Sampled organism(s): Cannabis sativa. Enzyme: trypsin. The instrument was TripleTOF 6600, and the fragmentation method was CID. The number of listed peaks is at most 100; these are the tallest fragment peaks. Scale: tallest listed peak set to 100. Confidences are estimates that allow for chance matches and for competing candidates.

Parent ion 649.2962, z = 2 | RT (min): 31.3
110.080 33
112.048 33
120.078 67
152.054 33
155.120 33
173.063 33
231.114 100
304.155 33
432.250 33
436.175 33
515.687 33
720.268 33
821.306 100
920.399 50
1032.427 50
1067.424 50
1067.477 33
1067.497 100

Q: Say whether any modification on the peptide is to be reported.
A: No.

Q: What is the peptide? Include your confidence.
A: VMFVTEDGDER
Certainty: 0.99

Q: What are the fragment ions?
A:
F immonium	120.078
b2	231.114
y2	304.155
y6	720.268
y7	821.306
y8	920.399
y9	1067.477

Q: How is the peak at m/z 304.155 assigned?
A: At m/z 304.155 the ion is y2, which denotes the last 2 residues (ER), charge 1+.

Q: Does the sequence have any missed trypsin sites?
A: It has none.

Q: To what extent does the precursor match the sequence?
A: +9.4 ppm, based on a calculated m/z of 649.2901.

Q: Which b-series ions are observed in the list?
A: b2.